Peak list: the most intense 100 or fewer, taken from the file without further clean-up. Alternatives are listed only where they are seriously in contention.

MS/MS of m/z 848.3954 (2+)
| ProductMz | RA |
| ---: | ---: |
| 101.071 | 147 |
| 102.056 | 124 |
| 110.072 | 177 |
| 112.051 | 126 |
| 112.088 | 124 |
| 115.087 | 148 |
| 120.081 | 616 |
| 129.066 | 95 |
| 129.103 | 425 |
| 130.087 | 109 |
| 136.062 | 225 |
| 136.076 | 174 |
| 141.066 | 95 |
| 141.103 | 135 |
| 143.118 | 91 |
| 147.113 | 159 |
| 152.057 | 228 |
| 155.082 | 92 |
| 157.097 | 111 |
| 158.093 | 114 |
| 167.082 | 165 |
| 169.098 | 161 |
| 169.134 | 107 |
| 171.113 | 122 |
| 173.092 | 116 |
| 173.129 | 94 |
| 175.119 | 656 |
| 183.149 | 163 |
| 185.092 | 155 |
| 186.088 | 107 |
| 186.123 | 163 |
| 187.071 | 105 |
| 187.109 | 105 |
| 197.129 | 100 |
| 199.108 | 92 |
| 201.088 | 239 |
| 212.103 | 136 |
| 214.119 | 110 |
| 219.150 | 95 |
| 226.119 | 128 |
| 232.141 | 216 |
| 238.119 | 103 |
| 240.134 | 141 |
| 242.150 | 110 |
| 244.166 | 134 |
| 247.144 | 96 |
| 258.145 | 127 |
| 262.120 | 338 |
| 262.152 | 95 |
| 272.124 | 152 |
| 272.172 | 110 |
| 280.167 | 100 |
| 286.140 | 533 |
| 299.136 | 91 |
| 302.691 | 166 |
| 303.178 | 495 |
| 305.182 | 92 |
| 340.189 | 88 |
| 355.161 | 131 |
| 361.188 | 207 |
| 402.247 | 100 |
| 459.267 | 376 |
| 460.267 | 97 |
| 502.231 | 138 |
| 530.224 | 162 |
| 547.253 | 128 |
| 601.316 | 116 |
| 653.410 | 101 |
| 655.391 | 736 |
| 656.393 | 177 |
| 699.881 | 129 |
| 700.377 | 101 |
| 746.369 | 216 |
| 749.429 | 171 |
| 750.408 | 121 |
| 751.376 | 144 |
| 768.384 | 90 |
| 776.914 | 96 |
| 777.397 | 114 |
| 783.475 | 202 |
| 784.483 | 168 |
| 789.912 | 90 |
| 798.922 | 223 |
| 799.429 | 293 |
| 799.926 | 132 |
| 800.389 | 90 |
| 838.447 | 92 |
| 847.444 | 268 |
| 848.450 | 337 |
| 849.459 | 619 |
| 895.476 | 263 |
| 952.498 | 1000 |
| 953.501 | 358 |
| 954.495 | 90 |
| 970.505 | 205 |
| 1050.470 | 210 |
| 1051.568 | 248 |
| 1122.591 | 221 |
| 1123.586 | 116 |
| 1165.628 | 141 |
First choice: ADVFNVGGGGS[+79.9663]PVGVAGR (99%)
Mods: phosphorylation on S11
Elemental formula: C69H111N22O26P
Theoretical neutral mass: 1694.7777 Da
Backbone bonds with an ion: 10 of 17
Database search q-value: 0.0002
From protein: Uncharacterized protein (NCU00454, Q7RXZ0)
Taxon: Neurospora crassa
Observed mass: 1694.776 Da
Assigned peaks:
112.088 → immonium R-NH3
120.081 → immonium F
158.093 → y1-NH3
175.119 → y1
187.071 → b2
214.119 → VGG internal
232.141 → y2
258.145 → a3
286.140 → b3
303.178 → y3
361.188 → VFN internal
402.247 → y4
459.267 → y5
460.267 → y5 isotope
530.224 → b5-NH3
547.253 → b5
655.391 → y7
656.393 → y7 isotope
746.369 → y16-H2O^2
838.447 → y10-H3PO4
895.476 → y11-H3PO4
952.498 → y12-H3PO4
953.501 → y12-H3PO4 isotope
1050.470 → y12
1051.568 → y13-H3PO4

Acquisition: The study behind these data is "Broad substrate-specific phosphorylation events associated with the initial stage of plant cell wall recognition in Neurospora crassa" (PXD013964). The sample was prepared from Neurospora crassa. Experimental condition: strain: FGSC 2489; genotype: wild type; medium: Vogel's salts, pre-grown on 2% sucrose; treatment: glucomannodextrins; dose: 2 mM; time: 2 minute; extract: IMAC phosphopeptide enrichment. Protease used: trypsin. The mass spectrometer used for acquisition was Q Exactive.